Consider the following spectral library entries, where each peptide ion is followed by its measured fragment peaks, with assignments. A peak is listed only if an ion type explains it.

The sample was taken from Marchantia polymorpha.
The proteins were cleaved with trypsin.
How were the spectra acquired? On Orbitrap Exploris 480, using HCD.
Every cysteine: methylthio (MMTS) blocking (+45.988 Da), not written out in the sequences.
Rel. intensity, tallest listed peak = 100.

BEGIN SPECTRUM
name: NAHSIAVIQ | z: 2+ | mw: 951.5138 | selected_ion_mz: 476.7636
# m/e, Abundance, assignment
129.065, 1, y(1)-H2O
130.050, 68, y(1)-NH3
147.076, 100, y(1)
157.133, 5, internal-IA-CO
158.092, 1, a(2)
173.128, 2, internal-SI-CO
183.113, 1, internal-SI-H2O
185.128, 4, internal-IA
185.164, 2, internal-VI-CO
186.087, 1, b(2)
201.124, 2, internal-SI
209.103, 2, internal-AH
213.160, 1, internal-VI
225.098, 5, internal-HS
243.133, 3, y(2)-NH3
260.160, 18, y(2)
305.135, 6, b(3)-H2O
306.118, 1, b(3)-NH3
323.146, 14, b(3)
338.182, 2, b(7)-H2O(2+)
392.166, 7, b(4)-H2O
393.149, 1, b(4)-NH3
409.220, 6, internal-AHSI
410.177, 17, b(4)
495.267, 4, a(5)
505.251, 14, b(5)-H2O
523.261, 11, b(5)
566.302, 4, a(6)
576.287, 5, b(6)-H2O
577.273, 4, b(6)-NH3
594.298, 52, b(6)
665.371, 6, a(7)
675.356, 9, b(7)-H2O
676.341, 5, b(7)-NH3
693.367, 27, b(7)
END SPECTRUM
Posterior probability: 99%

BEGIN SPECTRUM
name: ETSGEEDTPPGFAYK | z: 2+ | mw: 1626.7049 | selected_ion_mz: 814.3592
# m/e, Abundance, assignment
120.081, 2, immonium F
129.102, 7, y(1)-H2O
130.086, 3, y(1)-NH3
136.076, 3, immonium Y
145.060, 6, internal-SG
147.113, 10, y(1)
159.076, 2, internal-GE-CO
187.071, 16, internal-GE
195.112, 4, internal-PP
203.103, 7, a(2)
213.087, 10, b(2)-H2O
217.082, 2, internal-DT
228.097, 2, internal-TSG-H2O
231.097, 6, b(2)
241.082, 2, internal-EE-H2O
245.077, 2, internal-ED
246.108, 2, internal-TSG
252.134, 2, internal-PPG
256.092, 4, internal-SGE-H2O
259.092, 5, internal-EE
274.103, 13, internal-SGE
298.103, 3, internal-GEE-H2O
300.119, 6, b(3)-H2O
302.150, 2, internal-PGF
310.176, 10, y(2)
316.113, 5, internal-GEE
328.114, 3, internal-EDT-H2O
346.124, 2, internal-EDT
357.140, 9, b(4)-H2O
373.186, 2, internal-PGFA
375.150, 2, b(4)
381.213, 10, y(3)
390.209, 3, y(7)(2+)
399.203, 5, internal-PPGF
403.145, 4, internal-SGEE
431.140, 2, internal-GEED
470.239, 9, internal-PPGFA
486.182, 6, b(5)-H2O
504.193, 2, b(5)
528.284, 5, y(4)
585.304, 6, y(5)
615.223, 2, b(6)-H2O
633.302, 7, internal-PPGFAY
682.355, 22, y(6)
779.407, 100, y(7)
805.350, 2, p-H2O(2+)
831.293, 2, b(8)-H2O
862.447, 2, y(8)-H2O
880.455, 25, y(8)
977.471, 5, y(9)-H2O
995.482, 14, y(9)
1106.522, 5, y(10)-H2O
1124.523, 20, y(10)
1253.565, 3, y(11)
1292.582, 2, y(12)-H2O
1310.592, 7, y(12)
1397.617, 7, y(13)
END SPECTRUM
Posterior probability: 99%

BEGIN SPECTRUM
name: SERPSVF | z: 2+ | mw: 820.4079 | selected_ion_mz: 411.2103
# m/e, Abundance, assignment
120.081, 100, immonium F
157.097, 2, internal-PS-CO
166.086, 73, y(1)
167.082, 1, internal-PS-H2O
185.092, 2, internal-PS
189.087, 6, a(2)
217.082, 5, b(2)
265.155, 2, y(2)
270.132, 3, b(5)-H2O(2+)
279.138, 2, b(5)(2+)
341.192, 2, internal-RPS
345.188, 1, a(3)
356.156, 2, b(3)-NH3
373.182, 17, b(3)
529.271, 15, a(5)
539.256, 15, b(5)-H2O
557.267, 47, b(5)
587.328, 1, y(5)-H2O
588.311, 1, y(5)-NH3
605.339, 5, y(5)
628.340, 83, a(6)
638.327, 2, b(6)-H2O
656.335, 25, b(6)
734.381, 2, y(6)
END SPECTRUM
Posterior probability: 95%

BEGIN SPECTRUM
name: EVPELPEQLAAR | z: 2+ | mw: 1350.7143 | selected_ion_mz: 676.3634
# m/e, Abundance, assignment
175.119, 5, y(1)
183.149, 3, internal-LP-CO
199.107, 22, internal-PE-CO
201.123, 23, a(2)
211.107, 2, b(2)-H2O
211.144, 2, internal-LP
227.102, 66, internal-PE
229.118, 4, b(2)
246.156, 2, y(2)
308.160, 2, b(3)-H2O
317.194, 2, y(3)
340.186, 23, internal-PEL
355.161, 2, internal-PEQ
392.718, 11, y(7)(2+)
430.276, 2, y(4)
449.260, 5, y(8)(2+)
468.245, 2, internal-LPEQ
469.230, 2, internal-ELPE
558.334, 6, y(5)
562.308, 11, y(10)(2+)
687.375, 4, y(6)
767.405, 2, y(7)-NH3
784.429, 100, y(7)
897.512, 27, y(8)
1008.548, 2, y(9)-H2O
1026.555, 12, y(9)
1123.608, 26, y(10)
END SPECTRUM
Posterior probability: 99%

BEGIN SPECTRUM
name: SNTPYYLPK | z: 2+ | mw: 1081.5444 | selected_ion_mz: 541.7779
# m/e, Abundance, assignment
129.102, 23, y(1)-H2O
130.086, 14, y(1)-NH3
136.075, 25, immonium Y
147.113, 31, y(1)
171.112, 7, internal-TP-CO
174.087, 12, a(2)
181.096, 6, internal-TP-H2O
183.149, 19, internal-LP-CO
185.055, 25, b(2)-NH3
188.102, 4, internal-NT-CO
199.107, 4, internal-TP
202.082, 100, b(2)
211.144, 11, internal-LP
216.098, 9, internal-NT
226.154, 15, y(2)-H2O
233.128, 14, internal-PY-CO
244.165, 92, y(2)
261.123, 42, internal-PY
285.119, 4, b(3)-H2O
286.103, 7, b(3)-NH3
299.138, 3, internal-YY-CO
303.129, 15, b(3)
327.133, 4, internal-YY
344.159, 8, internal-TPY-H2O
357.249, 19, y(3)
362.171, 5, internal-TPY
390.717, 29, y(6)(2+)
424.186, 72, internal-PYY
432.236, 11, y(7)-H2O(2+)
441.241, 6, y(7)(2+)
489.752, 6, y(8)-NH3(2+)
520.311, 16, y(4)
525.230, 6, internal-TPYY
537.269, 19, internal-PYYL
545.235, 3, b(5)-H2O
683.376, 24, y(5)
780.428, 48, y(6)
881.477, 11, y(7)
END SPECTRUM
Posterior probability: 99%

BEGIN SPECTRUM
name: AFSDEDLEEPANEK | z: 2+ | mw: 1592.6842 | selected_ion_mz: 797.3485
# m/e, Abundance, assignment
120.081, 63, immonium F
129.102, 3, y(1)-H2O
130.086, 3, y(1)-NH3
147.113, 5, y(1)
169.097, 3, internal-PA
175.071, 4, internal-SD-CO
185.056, 2, internal-SD-H2O
191.118, 78, a(2)
201.123, 2, internal-DL-CO
203.066, 13, internal-SD
207.113, 3, internal-FS-CO
219.113, 35, b(2)
229.118, 3, internal-DL
235.108, 4, internal-FS
243.134, 2, internal-LE
244.092, 3, internal-NE
245.076, 9, internal-DE
258.144, 5, y(2)-H2O
259.092, 3, internal-EE
276.155, 5, y(2)
283.140, 8, internal-PAN
288.134, 2, b(3)-H2O
306.144, 7, b(3)
314.098, 2, internal-SDE-H2O
332.106, 8, internal-SDE
350.132, 3, internal-FSD
356.144, 2, internal-EEP
358.160, 3, internal-EDL
360.102, 5, internal-DED
373.171, 5, y(3)-NH3
390.198, 13, y(3)
403.158, 2, b(4)-H2O
412.182, 12, internal-EPAN
421.171, 4, b(4)
444.209, 2, y(4)-NH3
447.135, 14, internal-SDED
461.235, 7, y(4)
473.188, 2, internal-DEDL
479.177, 2, internal-FSDE
487.204, 3, internal-EDLE
522.218, 2, a(5)
540.277, 6, y(5)-H2O
541.263, 12, y(5)-NH3
550.212, 3, b(5)
558.287, 100, y(5)
647.230, 4, b(6)-H2O
665.238, 4, b(6)
669.319, 18, y(6)-H2O
687.330, 22, y(6)
760.308, 2, b(7)-H2O
816.372, 28, y(7)
929.456, 21, y(8)
1026.473, 2, y(9)-H2O
1027.456, 3, y(9)-NH3
1044.483, 24, y(9)
1155.514, 4, y(10)-H2O
1173.524, 11, y(10)
1270.543, 2, y(11)-H2O
1288.552, 13, y(11)
1357.580, 3, y(12)-H2O
1375.584, 27, y(12)
END SPECTRUM
Posterior probability: 99%